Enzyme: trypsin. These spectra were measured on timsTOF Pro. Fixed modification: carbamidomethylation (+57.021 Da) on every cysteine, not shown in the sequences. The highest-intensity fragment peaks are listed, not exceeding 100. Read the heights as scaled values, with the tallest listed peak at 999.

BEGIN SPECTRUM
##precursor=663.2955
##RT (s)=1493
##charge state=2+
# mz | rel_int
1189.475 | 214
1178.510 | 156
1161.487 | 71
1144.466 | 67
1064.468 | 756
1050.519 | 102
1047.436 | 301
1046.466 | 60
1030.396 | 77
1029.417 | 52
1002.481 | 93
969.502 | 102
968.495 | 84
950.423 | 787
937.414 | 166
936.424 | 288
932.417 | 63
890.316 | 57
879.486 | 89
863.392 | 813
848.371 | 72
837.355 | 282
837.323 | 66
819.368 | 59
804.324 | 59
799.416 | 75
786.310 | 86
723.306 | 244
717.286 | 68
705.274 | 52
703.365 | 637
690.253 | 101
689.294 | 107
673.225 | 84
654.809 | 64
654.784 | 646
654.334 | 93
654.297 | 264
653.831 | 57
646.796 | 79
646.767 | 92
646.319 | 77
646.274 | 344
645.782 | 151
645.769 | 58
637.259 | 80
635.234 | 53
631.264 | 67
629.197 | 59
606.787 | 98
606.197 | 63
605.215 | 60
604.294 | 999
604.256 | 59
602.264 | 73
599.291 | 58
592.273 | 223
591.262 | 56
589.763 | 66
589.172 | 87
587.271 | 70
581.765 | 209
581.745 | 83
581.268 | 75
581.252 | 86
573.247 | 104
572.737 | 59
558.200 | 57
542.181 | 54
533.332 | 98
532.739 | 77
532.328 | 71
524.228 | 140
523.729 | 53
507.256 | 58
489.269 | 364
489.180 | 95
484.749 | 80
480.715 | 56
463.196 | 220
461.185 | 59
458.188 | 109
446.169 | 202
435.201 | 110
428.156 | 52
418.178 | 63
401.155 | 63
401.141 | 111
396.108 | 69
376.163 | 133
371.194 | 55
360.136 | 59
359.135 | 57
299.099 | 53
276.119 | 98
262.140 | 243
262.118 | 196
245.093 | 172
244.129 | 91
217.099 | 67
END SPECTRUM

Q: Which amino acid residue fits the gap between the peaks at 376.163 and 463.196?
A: The residue mass of serine (S) is 87.032, which matches the gap of 87.033.

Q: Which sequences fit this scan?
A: FNNSCVDNIDK
Confidence: secure

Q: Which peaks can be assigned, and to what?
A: 244.129 is y2-H2O, 245.093 is b2-NH3, 262.118 is b2, 262.140 is y2, 359.135 is b3-NH3, 376.163 is b3, 435.201 is a4, 446.169 is b4-NH3, 458.188 is int DNID, 461.185 is int NSCV, 463.196 is b4, 489.180 is int CVDN, 489.269 is y4, 523.729 is y9-H2O 2+, 524.228 is y9-NH3 2+, 532.739 is y9 2+, 581.252 is y10-NH3 2+, 587.271 is y5-NH3, 589.763 is y10 2+, 604.294 is y5, 605.215 is b5-H2O, 606.197 is b5-NH3, 654.297 is prec-H2O 2+, 654.784 is prec-NH3 2+, 703.365 is y6, 705.274 is b6-NH3, 837.323 is b7, 863.392 is y7, 932.417 is y8-H2O, 950.423 is y8, 1046.466 is y9-H2O, 1047.436 is b9-NH3, 1064.468 is y9, 1161.487 is y10-NH3, 1178.510 is y10